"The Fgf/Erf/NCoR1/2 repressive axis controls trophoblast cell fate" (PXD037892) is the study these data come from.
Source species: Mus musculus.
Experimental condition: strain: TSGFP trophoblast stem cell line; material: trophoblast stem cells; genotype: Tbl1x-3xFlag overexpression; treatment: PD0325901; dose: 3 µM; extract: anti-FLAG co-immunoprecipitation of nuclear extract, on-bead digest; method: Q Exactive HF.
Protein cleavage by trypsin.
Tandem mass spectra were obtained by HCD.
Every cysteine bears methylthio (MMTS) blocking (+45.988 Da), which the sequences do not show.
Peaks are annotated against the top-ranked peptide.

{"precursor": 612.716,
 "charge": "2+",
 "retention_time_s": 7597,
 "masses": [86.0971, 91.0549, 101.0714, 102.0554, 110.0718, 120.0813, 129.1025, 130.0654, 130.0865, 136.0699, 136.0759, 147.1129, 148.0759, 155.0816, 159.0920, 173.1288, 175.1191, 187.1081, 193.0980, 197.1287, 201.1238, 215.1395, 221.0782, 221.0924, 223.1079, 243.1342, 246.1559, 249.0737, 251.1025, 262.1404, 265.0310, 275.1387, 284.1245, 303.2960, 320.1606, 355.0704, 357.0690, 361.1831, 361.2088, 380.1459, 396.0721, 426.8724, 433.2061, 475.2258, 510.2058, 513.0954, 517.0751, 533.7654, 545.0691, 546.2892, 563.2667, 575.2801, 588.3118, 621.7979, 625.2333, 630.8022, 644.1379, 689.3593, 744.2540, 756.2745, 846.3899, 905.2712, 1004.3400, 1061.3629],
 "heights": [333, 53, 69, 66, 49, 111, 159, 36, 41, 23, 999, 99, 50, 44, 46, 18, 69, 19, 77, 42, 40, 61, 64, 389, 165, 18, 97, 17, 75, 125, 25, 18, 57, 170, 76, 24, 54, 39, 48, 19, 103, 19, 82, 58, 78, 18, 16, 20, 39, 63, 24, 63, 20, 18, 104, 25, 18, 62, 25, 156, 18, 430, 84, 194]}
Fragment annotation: y1-H2O (129.1025), y1-NH3 (130.0865), Y immonium (136.0759), y1 (147.1129), a2 (193.0980), int VC-CO (221.0782), b2 (221.0924), int VC (249.0737), y2 (262.1404), int DC (265.0310), b3 (320.1606), y3 (361.2088), int CMD (396.0721), y4 (510.2058), int CMDC (545.0691), y5 (625.2333), y6 (756.2745), y7 (905.2712), y8 (1004.3400), y9 (1061.3629)
Interpretation: YGVCMDCVDK
Match confidence: confident
Alternative assignments: none in contention
Modified residues: only the fixed ones; Monoisotopic mass: 1223.4153 Da; Share of listed intensity explained: 58%; Cleavages seen: 9 of 9; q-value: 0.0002; Taxon: Mus musculus; Precursor neutral mass: 1223.417 Da